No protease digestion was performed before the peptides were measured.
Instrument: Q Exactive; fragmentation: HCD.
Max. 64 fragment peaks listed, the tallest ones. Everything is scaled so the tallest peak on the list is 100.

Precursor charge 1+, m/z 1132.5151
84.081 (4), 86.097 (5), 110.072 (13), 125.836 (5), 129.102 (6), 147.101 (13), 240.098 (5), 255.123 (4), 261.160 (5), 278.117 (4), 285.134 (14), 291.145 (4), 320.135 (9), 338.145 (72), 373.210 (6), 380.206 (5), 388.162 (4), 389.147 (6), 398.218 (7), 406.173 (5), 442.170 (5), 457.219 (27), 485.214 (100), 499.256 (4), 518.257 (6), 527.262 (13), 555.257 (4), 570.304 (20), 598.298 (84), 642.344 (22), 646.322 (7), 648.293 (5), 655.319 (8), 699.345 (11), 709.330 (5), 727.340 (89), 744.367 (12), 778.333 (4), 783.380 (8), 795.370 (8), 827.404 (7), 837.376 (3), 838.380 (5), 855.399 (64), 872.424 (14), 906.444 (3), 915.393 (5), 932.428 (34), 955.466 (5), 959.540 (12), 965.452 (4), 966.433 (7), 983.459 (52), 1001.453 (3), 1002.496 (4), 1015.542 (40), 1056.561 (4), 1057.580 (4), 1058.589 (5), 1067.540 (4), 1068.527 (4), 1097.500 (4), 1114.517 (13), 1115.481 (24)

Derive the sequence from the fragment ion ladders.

Neutral precursor mass: 1131.508 Da, from m/z 1132.5151 at charge 1+.

Start at 19.018 (water plus a proton) and follow the y series from the C-terminus:
y2 278.117: +259.099 = possibly C + R, or M + Q
y3 406.173: +128.056 = Q
y ion 795.370: +389.197 = a gap, not read here
y ion 932.428: +137.058 = H
From: last y ion; to: whole peptide (MH+); difference: 200.09 = possibly A + E

b series, N-terminal end first, starting from the mass of a proton (1.007):
b ion 338.145: +337.138 = a gap, not read here
b ion 485.214: +147.069 = F
b ion 598.298: +113.084 = L/I
b ion 727.340: +129.042 = E
b ion 855.399: +128.059 = Q
b ion 983.459: +128.060 = Q
MH+ minus water minus the last b ion: 131.05 = M

Sequence with mass gaps: <gap 200.09>HFLEQQM. Any L could be I.

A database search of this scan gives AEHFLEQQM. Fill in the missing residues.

200.09: AE, 200.080 by calculation
Its calculated mass is 1131.502 Da, and the precursor gives 1131.508.

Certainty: firm
Interpreted peaks: b4 485.21; b6 727.34; b5 598.30; b3 338.15; b7 855.40; b8 983.46; y7 932.43; a4 457.22; parent-NH3 1115.48; a5 570.30; internal-HF 285.13; imm H 110.07; internal-EHFL 527.26; a6 699.35; y6 795.37; b8-NH3 966.43; internal-HFL 398.22; a7 827.40; internal-FLEQ 518.26; b7-NH3 838.38; b6-H2O 709.33; a8 955.47; y3 406.17; internal-FL 261.16; imm L/I 86.10; y2 278.12; b8-H2O 965.45; y3-H2O 388.16